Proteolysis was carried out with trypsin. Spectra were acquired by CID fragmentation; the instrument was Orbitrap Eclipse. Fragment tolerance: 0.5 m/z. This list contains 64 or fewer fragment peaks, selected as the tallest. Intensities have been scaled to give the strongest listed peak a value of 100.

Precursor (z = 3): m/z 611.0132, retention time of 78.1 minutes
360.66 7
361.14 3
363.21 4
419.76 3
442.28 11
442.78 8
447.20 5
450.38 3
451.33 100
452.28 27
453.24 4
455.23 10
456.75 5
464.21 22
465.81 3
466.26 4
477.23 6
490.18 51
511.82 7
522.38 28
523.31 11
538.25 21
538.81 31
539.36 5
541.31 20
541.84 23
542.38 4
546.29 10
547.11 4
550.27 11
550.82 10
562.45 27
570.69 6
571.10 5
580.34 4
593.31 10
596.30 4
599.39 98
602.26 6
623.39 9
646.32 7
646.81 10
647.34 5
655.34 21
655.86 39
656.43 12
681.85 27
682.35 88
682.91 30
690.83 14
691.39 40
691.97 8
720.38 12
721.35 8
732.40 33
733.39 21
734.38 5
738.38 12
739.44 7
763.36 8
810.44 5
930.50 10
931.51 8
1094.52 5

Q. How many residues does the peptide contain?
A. 10 residues long.

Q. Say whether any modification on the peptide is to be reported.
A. Yes, specifically a TMTpro tag on the N-terminus and a TMTpro tag on K10.

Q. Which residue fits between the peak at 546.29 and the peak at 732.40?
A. The two peaks differ by 186.11; this matches tryptophan (W), residue mass 186.08.

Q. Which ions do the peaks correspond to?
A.
- y5-H2O++, 442.28
- y1, 451.33
- y1 M+1, 452.28
- b5++, 465.81
- y2, 522.38
- y2 M+1, 523.31
- b6-H2O++, 538.25
- y7-H2O++, 541.31
- b2, 546.29
- b2 M+1, 547.11
- y7++, 550.27
- y3, 623.39
- b8++, 655.34
- b9-H2O++, 681.85
- b9++, 690.83
- y4-H2O, 720.38
- b3, 732.40
- y4, 738.38
- y4 M+1, 739.44
- b5, 930.50

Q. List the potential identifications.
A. (tmtpro)-LQWPTYDTAK(tmtpro)
Chance of being right: 0.99
Alternative assignments: none close